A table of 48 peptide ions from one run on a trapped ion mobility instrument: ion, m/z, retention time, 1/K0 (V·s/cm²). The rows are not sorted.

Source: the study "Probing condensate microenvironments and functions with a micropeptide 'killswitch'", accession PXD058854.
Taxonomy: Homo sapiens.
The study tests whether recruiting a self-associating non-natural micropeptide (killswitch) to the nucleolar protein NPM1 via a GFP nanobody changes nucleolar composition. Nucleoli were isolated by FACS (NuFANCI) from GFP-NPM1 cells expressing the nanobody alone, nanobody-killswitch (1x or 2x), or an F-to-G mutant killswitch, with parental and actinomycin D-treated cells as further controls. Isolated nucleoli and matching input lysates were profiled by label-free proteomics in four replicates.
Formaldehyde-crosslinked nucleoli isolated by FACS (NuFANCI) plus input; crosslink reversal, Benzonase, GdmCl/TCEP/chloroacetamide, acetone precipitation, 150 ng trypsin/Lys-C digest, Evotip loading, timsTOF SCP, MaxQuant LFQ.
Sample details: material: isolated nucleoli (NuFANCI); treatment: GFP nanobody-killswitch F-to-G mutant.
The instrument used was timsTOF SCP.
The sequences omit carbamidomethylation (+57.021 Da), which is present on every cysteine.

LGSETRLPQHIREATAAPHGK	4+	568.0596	18.0	0.831
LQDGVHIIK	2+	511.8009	21.3	0.869
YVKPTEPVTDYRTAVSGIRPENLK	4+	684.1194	32.9	0.968
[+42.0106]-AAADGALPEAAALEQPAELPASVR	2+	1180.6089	49.8	1.424
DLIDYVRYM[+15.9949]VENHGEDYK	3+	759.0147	45.8	0.963
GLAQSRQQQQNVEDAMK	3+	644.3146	18.1	0.867
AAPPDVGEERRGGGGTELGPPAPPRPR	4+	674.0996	22.4	0.912
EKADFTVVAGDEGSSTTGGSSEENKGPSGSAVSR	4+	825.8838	23.1	1.005
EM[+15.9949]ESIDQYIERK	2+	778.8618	27.2	1.033
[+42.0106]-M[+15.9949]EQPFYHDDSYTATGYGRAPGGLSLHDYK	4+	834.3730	36.4	1.046
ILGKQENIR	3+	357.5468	25.9	0.706
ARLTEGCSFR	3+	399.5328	16.3	0.734
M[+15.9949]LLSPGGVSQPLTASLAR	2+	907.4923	42.7	1.130
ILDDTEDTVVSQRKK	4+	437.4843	18.7	0.727
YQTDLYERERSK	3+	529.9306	14.6	0.792
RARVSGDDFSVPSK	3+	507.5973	17.5	0.811
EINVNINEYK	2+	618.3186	24.0	0.940
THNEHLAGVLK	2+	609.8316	15.7	0.925
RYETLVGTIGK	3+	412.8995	27.6	0.712
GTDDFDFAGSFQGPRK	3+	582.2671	35.4	0.871
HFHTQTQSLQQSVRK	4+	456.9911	13.3	0.779
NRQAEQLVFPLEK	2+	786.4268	36.2	1.049
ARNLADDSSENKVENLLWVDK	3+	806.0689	38.7	0.954
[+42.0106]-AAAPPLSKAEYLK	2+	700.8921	33.8	1.050
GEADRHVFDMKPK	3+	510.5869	16.7	0.768
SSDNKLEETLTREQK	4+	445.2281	20.9	0.769
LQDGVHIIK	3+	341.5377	21.3	0.716
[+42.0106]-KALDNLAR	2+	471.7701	29.8	0.814
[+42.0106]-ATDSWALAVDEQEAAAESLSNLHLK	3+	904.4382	59.8	1.145
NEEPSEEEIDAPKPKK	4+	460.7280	15.0	0.777
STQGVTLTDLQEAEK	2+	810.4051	32.2	1.063
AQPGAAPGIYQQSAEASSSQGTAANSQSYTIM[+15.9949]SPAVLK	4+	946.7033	38.3	1.123
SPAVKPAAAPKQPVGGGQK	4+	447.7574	13.2	0.819
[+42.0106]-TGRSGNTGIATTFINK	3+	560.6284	24.2	0.846
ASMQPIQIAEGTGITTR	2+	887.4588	38.6	1.095
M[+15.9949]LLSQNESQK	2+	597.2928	14.6	0.886
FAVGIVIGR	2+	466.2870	40.5	0.805
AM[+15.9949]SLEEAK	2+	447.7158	11.8	0.796
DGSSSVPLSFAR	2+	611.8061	33.8	0.880
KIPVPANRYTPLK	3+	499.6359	24.9	0.819
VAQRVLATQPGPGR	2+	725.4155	16.4	1.038
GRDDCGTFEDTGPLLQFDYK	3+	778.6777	43.8	0.901
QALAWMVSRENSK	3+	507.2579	30.2	0.813
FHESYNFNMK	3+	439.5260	25.6	0.731
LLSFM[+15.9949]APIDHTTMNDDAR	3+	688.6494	38.1	0.847
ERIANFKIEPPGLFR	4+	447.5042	41.2	0.790
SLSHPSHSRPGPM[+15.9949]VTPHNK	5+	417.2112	11.2	0.754
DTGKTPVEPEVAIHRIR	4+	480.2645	24.8	0.756